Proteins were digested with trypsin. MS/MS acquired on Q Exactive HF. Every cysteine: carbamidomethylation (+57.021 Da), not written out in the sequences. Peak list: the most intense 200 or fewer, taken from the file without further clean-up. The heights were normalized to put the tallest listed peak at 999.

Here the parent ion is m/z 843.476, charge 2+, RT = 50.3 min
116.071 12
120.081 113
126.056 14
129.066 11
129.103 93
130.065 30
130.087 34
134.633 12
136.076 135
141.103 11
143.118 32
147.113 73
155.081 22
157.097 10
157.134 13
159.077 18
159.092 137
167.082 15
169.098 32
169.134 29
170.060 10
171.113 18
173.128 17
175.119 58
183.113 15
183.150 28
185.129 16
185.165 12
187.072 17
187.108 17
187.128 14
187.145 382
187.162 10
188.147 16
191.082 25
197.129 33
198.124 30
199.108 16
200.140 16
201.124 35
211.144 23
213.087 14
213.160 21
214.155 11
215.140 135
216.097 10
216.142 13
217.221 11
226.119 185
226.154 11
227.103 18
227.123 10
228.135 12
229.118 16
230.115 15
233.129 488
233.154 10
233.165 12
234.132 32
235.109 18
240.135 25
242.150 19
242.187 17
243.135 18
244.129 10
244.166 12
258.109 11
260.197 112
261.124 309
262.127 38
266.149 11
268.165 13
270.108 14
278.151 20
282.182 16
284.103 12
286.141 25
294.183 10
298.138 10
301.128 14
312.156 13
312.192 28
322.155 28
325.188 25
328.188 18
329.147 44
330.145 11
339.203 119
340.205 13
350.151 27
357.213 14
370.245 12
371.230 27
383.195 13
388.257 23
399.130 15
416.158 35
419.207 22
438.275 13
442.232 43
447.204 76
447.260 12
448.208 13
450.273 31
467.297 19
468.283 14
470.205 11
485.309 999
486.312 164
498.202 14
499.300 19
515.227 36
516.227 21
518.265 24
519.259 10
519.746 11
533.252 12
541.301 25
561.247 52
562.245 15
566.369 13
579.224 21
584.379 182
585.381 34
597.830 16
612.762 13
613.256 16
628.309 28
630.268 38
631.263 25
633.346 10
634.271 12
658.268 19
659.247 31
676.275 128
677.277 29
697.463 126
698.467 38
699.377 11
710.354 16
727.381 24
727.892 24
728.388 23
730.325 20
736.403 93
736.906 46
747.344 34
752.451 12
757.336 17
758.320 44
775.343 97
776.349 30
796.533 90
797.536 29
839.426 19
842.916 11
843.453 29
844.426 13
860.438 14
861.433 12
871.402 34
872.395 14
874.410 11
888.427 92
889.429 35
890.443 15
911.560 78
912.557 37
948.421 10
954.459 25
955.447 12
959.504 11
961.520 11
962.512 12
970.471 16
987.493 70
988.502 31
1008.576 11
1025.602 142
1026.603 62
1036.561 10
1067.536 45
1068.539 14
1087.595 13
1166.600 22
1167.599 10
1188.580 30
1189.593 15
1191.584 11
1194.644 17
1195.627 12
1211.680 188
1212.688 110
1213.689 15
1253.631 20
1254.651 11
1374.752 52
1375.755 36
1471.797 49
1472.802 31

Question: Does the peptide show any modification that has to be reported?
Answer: No, there is none to report.

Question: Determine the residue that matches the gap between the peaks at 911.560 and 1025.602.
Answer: Difference 114.042, in line with asparagine (N) (residue mass 114.043).

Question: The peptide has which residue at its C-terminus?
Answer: K, lysine.

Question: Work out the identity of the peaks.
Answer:
147.11,y1 +K
260.20,y2 +L
388.26,y3 +Q
485.31,y4 +P
584.38,y5 +V
697.46,y6 +I
796.53,y7 +V
911.56,y8 +D
1025.60,y9 +N
1211.68,y10 +W
1374.75,y11 +Y
1471.80,y12 +P
736.40,y12++
215.14,b2 +TL
312.19,b3 +P
129.10,y1-H2O
130.09,y1-NH3
242.19,y2-H2O
370.25,y3-H2O
371.23,y3-NH3
467.30,y4-H2O
468.28,y4-NH3
1008.58,y9-NH3
1194.64,y10-NH3
597.83,y10-NH3++
727.89,y12-NH3++
197.13,b2-H2O
294.18,b3-H2O
187.15,a2
183.15,internal-LP-CO
185.17,internal-VI-CO
198.12,internal-PQ-CO
211.14,internal-LP
213.16,internal-VI
214.16,internal-QL-CO
226.12,internal-PQ
233.13,internal-PY-CO
242.15,internal-QL
261.12,internal-PY
301.13,internal-WN
322.16,internal-YW-CO
325.19,internal-VPQ
328.19,internal-DVI
329.15,internal-NDV
339.20,internal-PQL
350.15,internal-YW
416.16,internal-WND
438.28,internal-IVPQ
442.23,internal-NDVI
447.20,internal-PYW
515.23,internal-WNDV
561.25,internal-PYWN
579.22,internal-YWND
676.28,internal-PYWND
775.34,internal-PYWNDV
136.08,immonium Y
159.09,immonium W
188.15,a2 iso1
216.14,b2 iso1
227.12,internal-PQ iso1
234.13,internal-PY-CO iso1
262.13,internal-PY iso1
340.21,internal-PQL iso1
448.21,internal-PYW iso1
486.31,y4 iso1
516.23,internal-WNDV iso1
562.25,internal-PYWN iso1
585.38,y5 iso1
677.28,internal-PYWND iso1
698.47,y6 iso1
728.39,y12-NH3++ iso1
736.91,y12++ iso1
776.35,internal-PYWNDV iso1
797.54,y7 iso1
912.56,y8 iso1
1026.60,y9 iso1
1212.69,y10 iso1
1213.69,y10 iso2
1375.76,y11 iso1
1472.80,y12 iso1

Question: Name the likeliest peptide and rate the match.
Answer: TLPYWNDVIVPQLK
Conf.: almost certain

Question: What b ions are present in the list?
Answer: b2 and b3.

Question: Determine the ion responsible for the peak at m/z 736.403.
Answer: m/z: 736.403 | Ion: y12++ | Description: the last 12 residues (PYWNDVIVPQLK), charge 2+